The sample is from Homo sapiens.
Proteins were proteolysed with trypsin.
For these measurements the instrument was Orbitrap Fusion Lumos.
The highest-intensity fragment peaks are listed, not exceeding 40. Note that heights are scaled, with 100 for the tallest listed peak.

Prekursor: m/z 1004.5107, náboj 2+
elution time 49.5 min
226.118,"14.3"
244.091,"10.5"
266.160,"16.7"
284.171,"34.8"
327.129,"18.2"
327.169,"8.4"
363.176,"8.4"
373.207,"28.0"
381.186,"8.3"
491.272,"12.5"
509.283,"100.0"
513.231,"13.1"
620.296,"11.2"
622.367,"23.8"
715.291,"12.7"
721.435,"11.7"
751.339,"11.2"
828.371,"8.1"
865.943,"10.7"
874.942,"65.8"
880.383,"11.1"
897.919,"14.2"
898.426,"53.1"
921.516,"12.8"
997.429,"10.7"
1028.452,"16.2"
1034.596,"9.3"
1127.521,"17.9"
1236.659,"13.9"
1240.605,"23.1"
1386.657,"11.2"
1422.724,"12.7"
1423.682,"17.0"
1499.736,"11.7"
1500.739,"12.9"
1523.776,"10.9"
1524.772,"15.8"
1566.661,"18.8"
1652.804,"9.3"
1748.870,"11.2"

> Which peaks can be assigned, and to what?
* 226.118 = internal PQ
* 266.160 = y2-H2O
* 284.171 = y2
* 327.169 = internal PGAT
* 363.176 = internal PQH
* 491.272 = y4-H2O
* 509.283 = y4
* 513.231 = internal PGATGE
* 622.367 = y5
* 721.435 = y6
* 865.943 = y17-H2O^2
* 874.942 = y17^2
* 921.516 = y8
* 1034.596 = y9
* 1236.659 = y11
* 1386.657 = b14
* 1422.724 = y13
* 1499.736 = b15
* 1500.739 = b15+i
* 1523.776 = y14
* 1524.772 = y14+i
* 1748.870 = y17

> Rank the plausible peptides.
1. MKPGATGESDLAEVLPQHK	99%

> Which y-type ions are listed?
y2, y4, y5, y6, y8, y9, y11, y13, y14 and y17.